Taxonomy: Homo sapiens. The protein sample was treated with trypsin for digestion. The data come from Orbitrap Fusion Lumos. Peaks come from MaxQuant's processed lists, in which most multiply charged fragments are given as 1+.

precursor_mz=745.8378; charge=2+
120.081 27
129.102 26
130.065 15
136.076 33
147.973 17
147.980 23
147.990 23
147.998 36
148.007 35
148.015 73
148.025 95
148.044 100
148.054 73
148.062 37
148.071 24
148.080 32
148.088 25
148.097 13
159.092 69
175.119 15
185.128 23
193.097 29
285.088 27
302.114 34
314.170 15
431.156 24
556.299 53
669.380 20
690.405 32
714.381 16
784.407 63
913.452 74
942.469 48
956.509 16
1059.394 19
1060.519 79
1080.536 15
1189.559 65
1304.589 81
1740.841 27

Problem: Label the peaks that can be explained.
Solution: F immonium 120.081, W immonium 159.092, y1 185.128, b2 302.114, y2 314.170, b3 431.156, y4 556.299, y5 669.380, y6 784.407, y7 913.452, y8 1060.519, y9 1189.559, y10 1304.589

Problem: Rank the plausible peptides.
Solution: WDEFEDILEER(+10) - 0.99

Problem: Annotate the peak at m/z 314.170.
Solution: The peak at m/z 314.170 is y2: the last 2 residues (ER), charge 1+.

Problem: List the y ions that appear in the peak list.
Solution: y1, y2, y4, y5, y6, y7, y8, y9 and y10.

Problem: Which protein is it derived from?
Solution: Dihydroxyacetone phosphate acyltransferase (GNPAT, O15228), residues 32 to 42.

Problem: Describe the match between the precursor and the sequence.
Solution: Expected m/z 745.8373; deviation +0.7 ppm.